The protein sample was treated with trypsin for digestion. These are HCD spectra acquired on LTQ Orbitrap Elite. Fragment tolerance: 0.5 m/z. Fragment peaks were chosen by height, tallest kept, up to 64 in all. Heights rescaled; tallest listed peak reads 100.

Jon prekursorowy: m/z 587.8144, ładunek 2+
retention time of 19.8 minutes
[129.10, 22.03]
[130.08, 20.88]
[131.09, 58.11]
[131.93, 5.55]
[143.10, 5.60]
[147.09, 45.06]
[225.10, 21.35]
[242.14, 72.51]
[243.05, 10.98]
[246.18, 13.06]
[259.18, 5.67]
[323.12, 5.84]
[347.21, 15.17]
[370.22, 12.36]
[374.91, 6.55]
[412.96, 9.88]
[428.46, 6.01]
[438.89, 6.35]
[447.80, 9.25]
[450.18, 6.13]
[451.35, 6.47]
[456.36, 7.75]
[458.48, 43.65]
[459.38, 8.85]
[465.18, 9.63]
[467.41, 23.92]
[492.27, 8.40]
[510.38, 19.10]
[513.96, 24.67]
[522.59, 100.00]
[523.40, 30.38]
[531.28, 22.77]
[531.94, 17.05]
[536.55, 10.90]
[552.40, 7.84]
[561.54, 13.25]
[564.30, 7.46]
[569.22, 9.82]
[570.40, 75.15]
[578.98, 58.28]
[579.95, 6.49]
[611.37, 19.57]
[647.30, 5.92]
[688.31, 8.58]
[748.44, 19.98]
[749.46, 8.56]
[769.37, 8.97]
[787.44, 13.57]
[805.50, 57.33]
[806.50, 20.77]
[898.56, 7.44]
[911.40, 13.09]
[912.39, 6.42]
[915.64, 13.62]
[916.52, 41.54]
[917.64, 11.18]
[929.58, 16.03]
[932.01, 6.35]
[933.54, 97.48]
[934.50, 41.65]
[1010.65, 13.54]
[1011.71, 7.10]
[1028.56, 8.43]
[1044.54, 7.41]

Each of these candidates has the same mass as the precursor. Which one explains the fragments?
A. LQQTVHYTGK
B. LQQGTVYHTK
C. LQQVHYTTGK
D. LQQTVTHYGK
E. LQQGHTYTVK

E
b and y ions matched in the spectrum: 9 for A, 11 for B, 10 for C, 9 for D and 17 for E.

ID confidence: firm
Assigned peaks:
m/z 933.54: y8
m/z 242.14: b2
m/z 578.98: prec-18^2
m/z 805.50: y7
m/z 147.09: y1
m/z 934.50: y8 iso1
m/z 916.52: y8-17
m/z 467.41: y8^2
m/z 531.28: y9^2
m/z 129.10: y1-18
m/z 225.10: b2-17
m/z 806.50: y7 iso1
m/z 748.44: y6
m/z 611.37: y5
m/z 510.38: y4
m/z 929.58: b8
m/z 347.21: y3
m/z 787.44: y7-18
m/z 911.40: b8-18
m/z 246.18: y2
m/z 370.22: b3
m/z 917.64: y8-17 iso1
m/z 749.46: y6 iso1
m/z 1028.56: b9
m/z 492.27: y4-18
m/z 564.30: b5
m/z 1044.54: y9-17
m/z 374.91: y6^2
m/z 647.30: b6-18